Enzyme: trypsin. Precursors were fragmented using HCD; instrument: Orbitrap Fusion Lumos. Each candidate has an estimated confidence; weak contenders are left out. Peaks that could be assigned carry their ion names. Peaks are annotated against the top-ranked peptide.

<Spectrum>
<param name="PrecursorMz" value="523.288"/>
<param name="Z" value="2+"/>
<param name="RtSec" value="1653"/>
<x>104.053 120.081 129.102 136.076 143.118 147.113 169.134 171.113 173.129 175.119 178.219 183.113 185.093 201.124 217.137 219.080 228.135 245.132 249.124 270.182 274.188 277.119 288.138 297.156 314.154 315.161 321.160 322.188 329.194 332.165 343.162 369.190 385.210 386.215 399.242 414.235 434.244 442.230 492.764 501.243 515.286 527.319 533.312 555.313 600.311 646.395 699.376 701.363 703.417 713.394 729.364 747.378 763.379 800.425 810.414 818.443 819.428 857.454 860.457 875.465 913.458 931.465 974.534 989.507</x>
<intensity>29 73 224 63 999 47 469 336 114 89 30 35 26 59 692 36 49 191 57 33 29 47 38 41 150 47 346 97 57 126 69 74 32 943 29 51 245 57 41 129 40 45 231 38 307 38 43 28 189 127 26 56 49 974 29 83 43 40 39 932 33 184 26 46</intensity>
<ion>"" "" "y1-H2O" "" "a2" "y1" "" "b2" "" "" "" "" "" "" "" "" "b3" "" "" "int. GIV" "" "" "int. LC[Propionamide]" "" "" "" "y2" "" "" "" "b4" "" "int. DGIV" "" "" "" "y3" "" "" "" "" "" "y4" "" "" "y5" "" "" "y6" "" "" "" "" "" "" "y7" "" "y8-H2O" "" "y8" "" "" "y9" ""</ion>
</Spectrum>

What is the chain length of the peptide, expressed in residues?
10 amino acid residues.

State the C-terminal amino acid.
Lysine [K].

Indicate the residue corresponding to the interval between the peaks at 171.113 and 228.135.
The residue matching the gap of 57.022 is glycine (G), residue mass 57.021.

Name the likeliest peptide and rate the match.
* AVGDGIVLC[Propionamide]K, probability 90%

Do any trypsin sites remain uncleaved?
Zero.